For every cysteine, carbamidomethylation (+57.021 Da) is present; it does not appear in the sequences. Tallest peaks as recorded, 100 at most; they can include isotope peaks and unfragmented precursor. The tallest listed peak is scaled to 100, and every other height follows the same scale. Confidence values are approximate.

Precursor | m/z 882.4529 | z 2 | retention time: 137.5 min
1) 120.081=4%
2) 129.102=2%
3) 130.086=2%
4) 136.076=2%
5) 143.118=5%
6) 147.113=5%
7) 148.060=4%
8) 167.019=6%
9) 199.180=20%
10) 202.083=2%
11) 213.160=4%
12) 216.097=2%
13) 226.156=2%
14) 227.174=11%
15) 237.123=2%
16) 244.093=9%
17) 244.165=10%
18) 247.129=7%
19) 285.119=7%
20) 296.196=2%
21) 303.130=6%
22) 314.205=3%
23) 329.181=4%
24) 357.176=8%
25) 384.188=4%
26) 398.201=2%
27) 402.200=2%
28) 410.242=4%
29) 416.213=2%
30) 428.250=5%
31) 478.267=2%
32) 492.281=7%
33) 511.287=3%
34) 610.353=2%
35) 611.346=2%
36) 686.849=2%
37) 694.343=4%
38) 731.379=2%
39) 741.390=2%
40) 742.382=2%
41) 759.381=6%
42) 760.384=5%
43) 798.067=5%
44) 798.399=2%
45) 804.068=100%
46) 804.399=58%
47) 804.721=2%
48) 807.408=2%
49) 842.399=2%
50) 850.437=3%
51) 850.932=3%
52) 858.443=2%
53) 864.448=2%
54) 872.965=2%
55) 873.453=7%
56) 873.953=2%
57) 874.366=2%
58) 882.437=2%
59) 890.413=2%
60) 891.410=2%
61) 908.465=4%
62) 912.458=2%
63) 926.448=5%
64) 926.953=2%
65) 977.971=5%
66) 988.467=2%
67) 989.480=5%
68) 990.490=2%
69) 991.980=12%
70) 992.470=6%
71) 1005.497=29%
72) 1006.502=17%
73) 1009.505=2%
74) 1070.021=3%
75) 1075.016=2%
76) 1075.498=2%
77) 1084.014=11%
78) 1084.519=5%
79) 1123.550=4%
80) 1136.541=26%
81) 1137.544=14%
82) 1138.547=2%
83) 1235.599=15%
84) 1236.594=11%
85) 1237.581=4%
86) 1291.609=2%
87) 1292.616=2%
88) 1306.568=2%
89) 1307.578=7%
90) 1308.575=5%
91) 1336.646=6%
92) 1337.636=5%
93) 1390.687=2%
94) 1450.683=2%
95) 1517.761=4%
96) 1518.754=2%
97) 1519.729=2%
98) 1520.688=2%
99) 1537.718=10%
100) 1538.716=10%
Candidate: LLSNTVMPRFTEQVE (confidence 99%)
PTMs: none
Explained intensity: 42%
From protein: Catenin alpha-1 (CTNNA1, P35221)
Species: Homo sapiens
Measured neutral mass: 1762.891 Da
Order not shown by the fragments: R9-Q13
Peak identities: [(1005.497, "y8"), (1136.541, "y9"), (199.180, "a2"), (1006.502, "y8 isotope"), (1235.599, "y10"), (1137.544, "y9 isotope"), (1236.594, "y10 isotope"), (227.174, "b2"), (1537.718, "y13"), (1538.716, "y13 isotope"), (357.176, "y3-H2O"), (285.119, "SNT-H2O internal"), (247.129, "y2"), (873.453, "prec-H2O(2+)"), (1336.646, "y11"), (303.130, "SNT internal"), (759.381, "b13(2+)"), (428.250, "b4"), (148.060, "y1"), (908.465, "y7"), (1517.761, "b13"), (410.242, "b4-H2O"), (120.081, "imm F"), (314.205, "b3"), (511.287, "b5-H2O"), (1520.688, "y13-NH3"), (1518.754, "b13 isotope"), (891.410, "y7-NH3"), (611.346, "b6-NH3"), (742.382, "b7-NH3"), (416.213, "LSNT internal"), (610.353, "b6-H2O"), (873.953, "prec-H2O(2+) isotope"), (1138.547, "y9 2nd isotope"), (1450.683, "y12"), (296.196, "b3-H2O"), (741.390, "b7-H2O"), (988.467, "y8-NH3"), (686.849, "b12-NH3(2+)"), (1519.729, "y13-H2O")]

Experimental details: Sample source (organism): Homo sapiens. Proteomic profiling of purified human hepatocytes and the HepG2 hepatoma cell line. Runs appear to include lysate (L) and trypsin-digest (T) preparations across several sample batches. The sample: method: Q Exactive, LC-MS/MS. Frag. method: HCD.